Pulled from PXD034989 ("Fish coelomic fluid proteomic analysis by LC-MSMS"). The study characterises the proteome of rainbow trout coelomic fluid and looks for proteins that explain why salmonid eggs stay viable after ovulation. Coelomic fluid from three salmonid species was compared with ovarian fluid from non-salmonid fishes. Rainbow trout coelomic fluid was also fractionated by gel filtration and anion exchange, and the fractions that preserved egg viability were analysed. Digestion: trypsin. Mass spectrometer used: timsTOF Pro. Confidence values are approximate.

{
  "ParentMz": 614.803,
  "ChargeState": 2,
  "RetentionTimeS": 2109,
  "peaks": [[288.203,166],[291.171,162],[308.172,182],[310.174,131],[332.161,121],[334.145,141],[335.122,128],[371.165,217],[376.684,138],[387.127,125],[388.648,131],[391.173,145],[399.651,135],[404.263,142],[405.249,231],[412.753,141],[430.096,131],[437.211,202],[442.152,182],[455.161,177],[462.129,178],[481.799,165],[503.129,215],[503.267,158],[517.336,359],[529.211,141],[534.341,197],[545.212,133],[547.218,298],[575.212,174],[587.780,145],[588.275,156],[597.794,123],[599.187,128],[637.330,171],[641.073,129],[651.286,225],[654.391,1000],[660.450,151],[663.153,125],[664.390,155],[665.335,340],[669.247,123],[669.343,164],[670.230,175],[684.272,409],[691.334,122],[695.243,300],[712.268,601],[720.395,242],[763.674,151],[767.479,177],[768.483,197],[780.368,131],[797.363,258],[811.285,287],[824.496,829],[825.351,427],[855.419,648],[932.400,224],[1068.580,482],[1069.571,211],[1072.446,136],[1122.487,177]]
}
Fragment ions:
- y3 +GSK, 291.171
- y5 +LL, 517.336
- y6 +H, 654.391
- y7 +L, 767.479
- y8 +G, 824.496
- y8^2, 412.753
- y10 +DE, 1068.580
- b4, 462.129
- b5 +L, 575.212
- b6 +H, 712.268
- b7 +L, 825.351
- a5, 547.218
- a6, 684.272
- a7, 797.363
- internal-GLH, 308.172
Possible sequences:
1. C(cam)DEGLHLLGSK (prob. 99%)
Modified residues: carbamidomethylation on C1
Elemental formula: C51H85N15O18S
Bond coverage: 7 of 10
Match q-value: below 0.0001
Residues the ladder does not order: D2-E3, G9-K11